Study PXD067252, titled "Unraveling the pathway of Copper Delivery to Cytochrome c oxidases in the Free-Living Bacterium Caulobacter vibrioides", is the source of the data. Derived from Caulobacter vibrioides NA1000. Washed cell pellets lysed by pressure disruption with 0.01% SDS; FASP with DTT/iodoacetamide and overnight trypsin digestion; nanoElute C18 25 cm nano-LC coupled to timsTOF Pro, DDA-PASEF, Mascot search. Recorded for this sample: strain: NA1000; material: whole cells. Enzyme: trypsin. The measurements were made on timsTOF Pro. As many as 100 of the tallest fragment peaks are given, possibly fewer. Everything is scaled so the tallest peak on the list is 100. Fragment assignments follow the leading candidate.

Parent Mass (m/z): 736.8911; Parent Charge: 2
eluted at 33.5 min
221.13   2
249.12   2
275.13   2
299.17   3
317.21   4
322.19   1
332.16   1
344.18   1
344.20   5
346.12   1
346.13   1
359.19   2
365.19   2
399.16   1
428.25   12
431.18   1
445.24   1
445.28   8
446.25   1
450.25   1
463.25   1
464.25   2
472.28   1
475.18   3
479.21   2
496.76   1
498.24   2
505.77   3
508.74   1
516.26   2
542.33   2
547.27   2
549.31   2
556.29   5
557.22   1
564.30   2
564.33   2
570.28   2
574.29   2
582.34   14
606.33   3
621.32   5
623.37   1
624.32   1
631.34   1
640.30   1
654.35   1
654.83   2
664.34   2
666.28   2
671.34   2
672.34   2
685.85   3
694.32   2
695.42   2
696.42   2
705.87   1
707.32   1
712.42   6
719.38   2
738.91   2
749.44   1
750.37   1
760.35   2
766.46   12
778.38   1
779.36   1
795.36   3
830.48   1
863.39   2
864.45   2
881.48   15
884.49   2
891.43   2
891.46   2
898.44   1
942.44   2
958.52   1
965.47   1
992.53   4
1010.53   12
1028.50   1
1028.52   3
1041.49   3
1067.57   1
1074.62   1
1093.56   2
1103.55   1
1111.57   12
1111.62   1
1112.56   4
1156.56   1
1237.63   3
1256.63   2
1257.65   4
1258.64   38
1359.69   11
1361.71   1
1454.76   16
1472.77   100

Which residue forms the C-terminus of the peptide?
Lysine, written K.

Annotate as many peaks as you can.
internal TF-CO at 221.13, internal TF at 249.12, internal QVA at 299.17, y3 at 317.21, b3-H2O at 344.20, internal HQV at 365.19, y4-NH3 at 428.25, b4-H2O at 445.24, y4 at 445.28, internal ALHQ at 450.25, b4 at 463.25, internal TFTE at 479.21, y9-H2O++ at 496.76, y10++ at 556.29, b5-H2O at 574.29, y5 at 582.34, b12-H2O++ at 654.83, y12-H2O++ at 671.34, y6 at 695.42, b6 at 707.32, b7-H2O at 760.35, y7 at 766.46, y8-NH3 at 864.45, y8 at 881.48, y9 at 1010.53, b9 at 1028.50, y10-H2O at 1093.56, y10 at 1111.57, b10 at 1156.56, y11 at 1258.64, y12 at 1359.69, p at 1472.77

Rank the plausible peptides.
  LTFTEDALHQVAK [99%]

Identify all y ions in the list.
y3, y4, y5, y6, y7, y8, y9, y10, y11 and y12.

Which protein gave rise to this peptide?
ATP-dependent Clp protease ATP-binding subunit ClpX (clpX, B8GX14), residues 345 to 357.